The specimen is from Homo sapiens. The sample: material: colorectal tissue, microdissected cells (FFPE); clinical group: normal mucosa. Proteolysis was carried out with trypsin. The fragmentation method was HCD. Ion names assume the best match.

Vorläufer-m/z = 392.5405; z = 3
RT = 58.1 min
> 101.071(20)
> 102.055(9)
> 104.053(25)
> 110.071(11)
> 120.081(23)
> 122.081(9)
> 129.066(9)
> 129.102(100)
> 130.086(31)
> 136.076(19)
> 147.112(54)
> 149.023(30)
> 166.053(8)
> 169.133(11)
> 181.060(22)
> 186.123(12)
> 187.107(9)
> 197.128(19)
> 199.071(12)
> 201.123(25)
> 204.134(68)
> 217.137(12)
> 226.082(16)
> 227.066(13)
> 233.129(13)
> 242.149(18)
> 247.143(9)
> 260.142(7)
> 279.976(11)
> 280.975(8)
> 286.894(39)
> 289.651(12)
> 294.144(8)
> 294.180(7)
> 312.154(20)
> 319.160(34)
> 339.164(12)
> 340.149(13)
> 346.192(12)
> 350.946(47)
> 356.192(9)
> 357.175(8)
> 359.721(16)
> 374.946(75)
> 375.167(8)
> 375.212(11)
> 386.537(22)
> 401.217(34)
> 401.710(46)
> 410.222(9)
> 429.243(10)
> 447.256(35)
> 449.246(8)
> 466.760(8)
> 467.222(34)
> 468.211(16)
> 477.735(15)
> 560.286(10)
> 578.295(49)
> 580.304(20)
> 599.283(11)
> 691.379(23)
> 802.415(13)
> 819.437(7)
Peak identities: 101.071 (a(1)), 104.053 (Imm-M), 129.102 (y(1)-H2O), 130.086 (y(1)-NH3), 147.112 (y(1)), 186.123 (y(2)-H2O), 187.107 (y(2)-NH3), 204.134 (y(2)), 226.082 (b(2)-H2O), 227.066 (b(2)-NH3), 242.149 (int IQ), 260.142 (int MK), 289.651 (y(5)^2), 319.160 (y(3)), 339.164 (b(3)-H2O), 340.149 (b(3)-NH3), 346.192 (y(6)^2), 357.175 (b(3)), 375.167 (int MKD), 386.537 (prec-H2O^3), 401.217 (y(7)-H2O^2), 401.710 (y(7)-NH3^2), 410.222 (y(7)^2), 429.243 (y(4)-H2O), 447.256 (y(4)), 466.760 (y(8)^2), 467.222 (b(4)-H2O), 468.211 (b(4)-NH3), 477.735 (b(8)-H2O^2), 560.286 (y(5)-H2O), 578.295 (y(5)), 580.304 (b(5)-H2O), 691.379 (y(6)), 802.415 (y(7)-NH3), 819.437 (y(7))
Top candidate: QDIQIMKDGK, probability 0.99
From protein: Serine protease inhibitor Kazal-type 4 (SPINK4, O60575)
Protein positions: 76-85
Taxon: Homo sapiens
Measured neutral mass: 1174.600 Da
Stretches of unproven order: Q1-D2